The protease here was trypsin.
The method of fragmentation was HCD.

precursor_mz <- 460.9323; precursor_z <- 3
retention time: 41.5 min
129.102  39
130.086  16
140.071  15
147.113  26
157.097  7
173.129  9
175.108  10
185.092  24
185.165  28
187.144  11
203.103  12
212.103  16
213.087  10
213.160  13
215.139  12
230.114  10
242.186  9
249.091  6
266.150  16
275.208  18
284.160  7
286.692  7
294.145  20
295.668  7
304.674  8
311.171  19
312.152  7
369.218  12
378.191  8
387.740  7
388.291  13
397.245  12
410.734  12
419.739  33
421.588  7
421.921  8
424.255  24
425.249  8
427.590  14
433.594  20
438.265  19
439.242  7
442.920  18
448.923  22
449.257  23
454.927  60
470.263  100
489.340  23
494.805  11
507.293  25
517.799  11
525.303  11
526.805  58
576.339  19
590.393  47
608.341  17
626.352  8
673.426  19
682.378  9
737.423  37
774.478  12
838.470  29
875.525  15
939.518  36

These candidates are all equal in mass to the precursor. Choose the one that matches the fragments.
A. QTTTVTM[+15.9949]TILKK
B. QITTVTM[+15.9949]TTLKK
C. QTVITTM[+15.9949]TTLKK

C (QTVITTM[+15.9949]TTLKK). b and y ions that find a matching peak: 5 for A, 9 for B and 14 for C.

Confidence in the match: 0.99
Annotated peaks: y1-H2O 129.10, y1-NH3 130.09, y1 147.11, int(TT-CO) 175.11, int(TT-H2O) 185.09, int(VI-CO) 185.17, int(IT-CO) 187.14, int(TT) 203.10, b2-H2O 212.10, b2-NH3 213.09, int(VI) 213.16, int(IT) 215.14, b2 230.11, int(LK) 242.19, int(TM[+15.9949]) 249.09, y2 275.21, y5-H2O 2+ 286.69, b3-H2O 311.17, b3-NH3 312.15, y6 2+ 369.22, y7-CH4SO 2+ 387.74, y3 388.29, y7-H2O 2+ 410.73, y7 2+ 419.74, b4-H2O 424.26, y8-CH4SO 2+ 438.27, p-H2O 3+ 454.93, y8 2+ 470.26, y4 489.34, y9-CH4SO 2+ 494.81, y9-H2O 2+ 517.80, b5-H2O 525.30, y9 2+ 526.81, y10 2+ 576.34, y5 590.39, b6-H2O 626.35, y6-CH4SO 673.43, y6 737.42, y7-CH4SO 774.48, y7 838.47, y8-CH4SO 875.53, y8 939.52